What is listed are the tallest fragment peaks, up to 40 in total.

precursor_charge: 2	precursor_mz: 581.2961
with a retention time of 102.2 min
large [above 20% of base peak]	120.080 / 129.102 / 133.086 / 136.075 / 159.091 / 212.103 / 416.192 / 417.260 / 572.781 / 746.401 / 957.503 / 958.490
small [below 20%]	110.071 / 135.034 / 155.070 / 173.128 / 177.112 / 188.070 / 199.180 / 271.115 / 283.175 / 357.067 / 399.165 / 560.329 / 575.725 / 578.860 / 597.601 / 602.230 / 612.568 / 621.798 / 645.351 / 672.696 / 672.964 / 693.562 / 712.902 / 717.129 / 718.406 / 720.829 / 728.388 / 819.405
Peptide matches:
1. RLFPMTPNW (0.98)
PTMs: none
Chemical formula: C55H80N14O12S
Calculated monoisotopic mass: 1160.5801 Da
Precursor error: -2.1 ppm
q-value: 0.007
From protein: Transmembrane protein 41A (TMEM41A, Q96HV5)
Protein positions: 161-169
Residues the ladder does not order: R1-F3, P4-M5, P7-N8
Ion assignments:
120.080 → Imm-F
159.091 → Imm-W
399.165 → y3-NH3+
416.192 → y3+
417.260 → b3+
572.781 → precursor-NH3++
645.351 → b5+
718.406 → a6+
728.388 → b6-H2O+
746.401 → b6+
957.503 → b8+

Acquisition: The origin of the sample is Homo sapiens. Sample details: strain: CAMA-1; material: cell line; health: breast adenocarcinoma (HR+); treatment: abemaciclib. The peptides were analyzed without enzymatic digestion. The instrument used was LTQ FT.